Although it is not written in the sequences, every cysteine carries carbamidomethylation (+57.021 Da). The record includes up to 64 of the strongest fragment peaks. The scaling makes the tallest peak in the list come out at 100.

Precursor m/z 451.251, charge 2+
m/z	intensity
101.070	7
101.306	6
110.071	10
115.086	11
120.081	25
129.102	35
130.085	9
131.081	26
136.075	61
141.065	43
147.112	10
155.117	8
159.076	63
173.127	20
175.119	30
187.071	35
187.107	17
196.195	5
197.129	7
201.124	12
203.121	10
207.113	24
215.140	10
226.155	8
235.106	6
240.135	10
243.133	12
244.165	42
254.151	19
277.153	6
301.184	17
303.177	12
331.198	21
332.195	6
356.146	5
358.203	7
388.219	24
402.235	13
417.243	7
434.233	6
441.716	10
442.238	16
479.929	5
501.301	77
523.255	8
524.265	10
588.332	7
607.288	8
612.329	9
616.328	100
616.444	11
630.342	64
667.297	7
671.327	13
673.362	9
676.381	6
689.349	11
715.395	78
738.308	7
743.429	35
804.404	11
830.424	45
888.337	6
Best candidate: ASLEVASPK (99%)
Intensity explained: 38%
Bonds covered: 7 of 8
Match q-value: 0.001
Protein match: Protein AHNAK2 isoform X2 (Ahnak2, A0A9J7FZR3)
Observed mass: 900.487 Da
Peptide ends: one end was not made by the enzyme
Annotated peaks:
y1-H2O+ 129.10
y1-NH3+ 130.09
a2+ 131.08
b2-H2O+ 141.07
y1+ 147.11
b2+ 159.08
y2-H2O+ 226.16
y2+ 244.17
b3-H2O+ 254.15
y3+ 331.20
y4+ 402.24
y5+ 501.30
y6-H2O+ 612.33
y6+ 630.34
y7+ 743.43

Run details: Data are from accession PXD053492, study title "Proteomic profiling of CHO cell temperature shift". This sample is of Cricetulus griseus origin. Sample details: strain: CHO-K1 (monoclonal antibody producing); material: cells; medium: SFM-II; treatment: temperature shift to 31 °C. Protease for the digest: trypsin. Instrument and fragmentation method: Orbitrap Eclipse, HCD.